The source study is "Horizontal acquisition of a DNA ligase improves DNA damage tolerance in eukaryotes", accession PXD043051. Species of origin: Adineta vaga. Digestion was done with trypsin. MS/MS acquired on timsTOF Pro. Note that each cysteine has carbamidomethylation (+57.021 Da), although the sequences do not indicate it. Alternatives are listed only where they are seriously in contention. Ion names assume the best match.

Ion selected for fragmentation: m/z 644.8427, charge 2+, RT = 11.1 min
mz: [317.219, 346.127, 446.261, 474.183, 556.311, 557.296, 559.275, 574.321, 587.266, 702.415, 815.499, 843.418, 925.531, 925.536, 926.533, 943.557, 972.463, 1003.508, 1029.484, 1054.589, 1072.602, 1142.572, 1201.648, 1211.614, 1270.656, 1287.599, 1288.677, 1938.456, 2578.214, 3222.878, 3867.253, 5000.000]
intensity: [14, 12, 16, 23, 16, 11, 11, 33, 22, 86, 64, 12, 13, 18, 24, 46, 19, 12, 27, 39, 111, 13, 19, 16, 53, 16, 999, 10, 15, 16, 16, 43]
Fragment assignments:
mz,ion
1288.677,p
1072.602,y9
702.415,y6
815.499,y7
943.557,y8
1054.589,y9-18
574.321,y5
1029.484,b9
926.533,y8-17
474.183,b4
587.266,b5
972.463,b8
1201.648,y10
925.536,y8-18
446.261,y4
556.311,y5-18
317.219,y3
1142.572,b10
346.127,b3
843.418,b7
559.275,a5
557.296,y5-17
Candidate peptides: {"SEEQLKQEGIK": 0.99}
Mods: none | Mass error: +2.9 ppm | Intensity explained: 89% | Observed mass: 1287.671 Da | Order taken from the database: none